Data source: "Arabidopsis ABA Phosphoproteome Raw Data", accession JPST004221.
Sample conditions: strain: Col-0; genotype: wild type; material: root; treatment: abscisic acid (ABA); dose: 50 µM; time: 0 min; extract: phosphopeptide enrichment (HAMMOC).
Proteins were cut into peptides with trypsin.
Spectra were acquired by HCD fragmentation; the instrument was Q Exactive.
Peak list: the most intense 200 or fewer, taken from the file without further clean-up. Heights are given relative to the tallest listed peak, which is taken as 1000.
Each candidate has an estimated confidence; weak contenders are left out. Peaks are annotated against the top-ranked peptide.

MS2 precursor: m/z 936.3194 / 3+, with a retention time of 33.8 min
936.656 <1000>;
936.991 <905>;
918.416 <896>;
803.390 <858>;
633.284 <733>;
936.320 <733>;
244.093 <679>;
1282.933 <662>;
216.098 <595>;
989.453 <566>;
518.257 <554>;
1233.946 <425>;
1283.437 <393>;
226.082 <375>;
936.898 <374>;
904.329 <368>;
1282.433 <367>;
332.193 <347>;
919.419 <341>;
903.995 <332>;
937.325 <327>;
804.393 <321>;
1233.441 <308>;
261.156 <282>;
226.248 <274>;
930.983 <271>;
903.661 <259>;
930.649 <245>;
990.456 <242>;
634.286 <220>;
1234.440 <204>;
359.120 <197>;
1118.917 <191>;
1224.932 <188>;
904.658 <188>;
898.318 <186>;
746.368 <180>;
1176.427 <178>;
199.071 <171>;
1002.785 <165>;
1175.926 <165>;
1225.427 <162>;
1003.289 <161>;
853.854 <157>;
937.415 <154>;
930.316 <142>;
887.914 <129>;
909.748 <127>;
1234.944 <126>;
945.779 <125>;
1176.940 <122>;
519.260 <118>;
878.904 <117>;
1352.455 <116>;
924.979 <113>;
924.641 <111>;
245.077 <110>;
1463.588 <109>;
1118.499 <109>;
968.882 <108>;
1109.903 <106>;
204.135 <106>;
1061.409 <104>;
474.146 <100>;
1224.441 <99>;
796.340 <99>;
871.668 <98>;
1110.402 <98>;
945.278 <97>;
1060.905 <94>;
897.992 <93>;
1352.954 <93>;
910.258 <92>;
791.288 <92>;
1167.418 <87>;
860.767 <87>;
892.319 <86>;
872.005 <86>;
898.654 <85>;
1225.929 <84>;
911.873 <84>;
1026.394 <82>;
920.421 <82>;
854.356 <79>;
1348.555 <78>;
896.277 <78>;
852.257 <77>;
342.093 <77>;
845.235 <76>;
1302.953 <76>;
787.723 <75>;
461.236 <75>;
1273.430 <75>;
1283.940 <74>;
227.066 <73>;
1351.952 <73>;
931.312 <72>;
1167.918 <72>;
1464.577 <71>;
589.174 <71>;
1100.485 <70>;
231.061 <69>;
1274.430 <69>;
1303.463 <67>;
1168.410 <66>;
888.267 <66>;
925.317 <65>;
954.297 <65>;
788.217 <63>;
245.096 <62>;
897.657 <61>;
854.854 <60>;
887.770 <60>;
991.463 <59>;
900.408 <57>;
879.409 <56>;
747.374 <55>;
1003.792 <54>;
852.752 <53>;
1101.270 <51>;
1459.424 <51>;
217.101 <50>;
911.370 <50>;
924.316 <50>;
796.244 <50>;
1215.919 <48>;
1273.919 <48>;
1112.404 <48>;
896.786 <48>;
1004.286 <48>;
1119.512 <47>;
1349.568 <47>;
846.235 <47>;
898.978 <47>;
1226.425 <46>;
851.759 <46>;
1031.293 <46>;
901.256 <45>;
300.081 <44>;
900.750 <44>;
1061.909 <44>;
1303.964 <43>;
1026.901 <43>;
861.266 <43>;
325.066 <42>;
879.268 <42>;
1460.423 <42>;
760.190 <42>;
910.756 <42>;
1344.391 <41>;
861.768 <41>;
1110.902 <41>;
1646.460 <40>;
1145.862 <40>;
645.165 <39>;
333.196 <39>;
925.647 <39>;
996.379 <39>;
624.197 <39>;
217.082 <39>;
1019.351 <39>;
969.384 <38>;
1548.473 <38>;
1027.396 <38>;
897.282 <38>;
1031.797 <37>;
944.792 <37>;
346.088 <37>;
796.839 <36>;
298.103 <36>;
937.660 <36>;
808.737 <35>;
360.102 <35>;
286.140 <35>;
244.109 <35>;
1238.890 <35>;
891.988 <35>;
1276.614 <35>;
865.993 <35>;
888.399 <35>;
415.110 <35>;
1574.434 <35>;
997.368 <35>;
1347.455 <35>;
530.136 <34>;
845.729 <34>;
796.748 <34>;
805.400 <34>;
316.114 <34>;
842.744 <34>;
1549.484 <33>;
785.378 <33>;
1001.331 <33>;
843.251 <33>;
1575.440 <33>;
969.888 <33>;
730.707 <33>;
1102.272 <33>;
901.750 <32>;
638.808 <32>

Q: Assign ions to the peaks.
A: y2 +GK (204.135), y3 +G (261.156), y4 +A (332.193), y5 +E (461.236), y6 +G (518.257), y7 +D (633.284), y8 +L (746.368), y9 +G (803.390), y10 +D (918.416), y11 +A (989.453), y12 +E (1118.499), y14 +DD (1348.555), y15 +D (1463.588), y16++ +K (796.340), y17++ +D (853.854), y18++ +D (911.370), y19++ +D (968.882), y20++ +D (1026.394), y21++ +S[+79.9663] (1109.903), y22++ +D (1167.418), y24++ +DD (1282.433), b2 +NE (244.093), b3 +D (359.120), b4 +D (474.146), b5 +D (589.174), b13 (1574.434), b13++ (787.723), b14++ +D (845.235), b15++ +E (909.748), b16++ +A (945.278), b17++ +D (1002.785), b18++ +G (1031.293), y9-H2O (785.378), y10-H2O (900.408), y12-H2O (1100.485), y21-H3PO4++ (1060.905), y23-H3PO4++ (1175.926), y23-H2O++ (1215.919), y24-H3PO4++ (1233.441), y24-H2O++ (1273.430), b2-H2O (226.082), b2-NH3 (227.066), b3-NH3 (342.093), b14-H3PO4++ (796.244), b15-H3PO4++ (860.767), b16-H3PO4++ (896.277), a2 (216.098), precursor-H3PO4+++ (903.661), precursor-H2O+++ (930.316), precursor+++ (936.320), int ED-CO (217.082), int DD (231.061), int ED (245.077), int DGL (286.140), int DEA-H2O (298.103), int DEA (316.114), int DDD (346.088), int EDD (360.102), a2 iso1 (217.101), b2 iso1 (245.096), y4 iso1 (333.196), y6 iso1 (519.260), y7 iso1 (634.286), y8 iso1 (747.374), b13++ iso1 (788.217), b14-H3PO4++ iso1 (796.748), y16++ iso1 (796.839), y9 iso1 (804.393), y9 iso2 (805.400), b14++ iso1 (845.729), b14++ iso2 (846.235), y17++ iso1 (854.356), y17++ iso2 (854.854), b15-H3PO4++ iso1 (861.266), b15-H3PO4++ iso2 (861.768), b16-H3PO4++ iso1 (896.786), b16-H3PO4++ iso2 (897.282), precursor-H3PO4+++ iso1 (903.995), precursor-H3PO4+++ iso2 (904.329), precursor-H3PO4+++ iso3 (904.658), y18++ iso1 (911.873), y10 iso1 (919.419), y10 iso2 (920.421), precursor-H2O+++ iso1 (930.649), precursor-H2O+++ iso2 (930.983), precursor-H2O+++ iso3 (931.312), precursor+++ iso1 (936.656), precursor+++ iso2 (936.991), precursor+++ iso3 (937.325), b16++ iso1 (945.779), y19++ iso1 (969.384), y19++ iso2 (969.888), y11 iso1 (990.456), y11 iso2 (991.463), b17++ iso1 (1003.289), b17++ iso2 (1003.792), b17++ iso3 (1004.286), y20++ iso1 (1026.901), y20++ iso2 (1027.396), b18++ iso1 (1031.797), y21-H3PO4++ iso1 (1061.409), y21-H3PO4++ iso2 (1061.909), y21++ iso1 (1110.402), y21++ iso2 (1110.902), y22++ iso1 (1167.918), y22++ iso2 (1168.410), y23-H3PO4++ iso1 (1176.427), y24-H3PO4++ iso1 (1233.946), y24-H3PO4++ iso2 (1234.440), y24-H3PO4++ iso3 (1234.944), y24++ iso1 (1282.933), y24++ iso2 (1283.437), y24++ iso3 (1283.940), y14 iso1 (1349.568), b13 iso1 (1575.440)

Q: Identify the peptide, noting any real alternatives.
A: NEDDDS[+79.9663]DDDDKDDDEADGLDGEAGGK (high)

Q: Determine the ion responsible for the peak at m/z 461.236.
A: The peak at m/z 461.236 belongs to y5, i.e. the last 5 residues (EAGGK), charge 1+.

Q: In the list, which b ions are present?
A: b2, b3, b4, b5, b13, b14, b15, b16, b17 and b18.

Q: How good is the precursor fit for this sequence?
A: The mass error is -0.2 ppm, as the calculated m/z is 936.3196.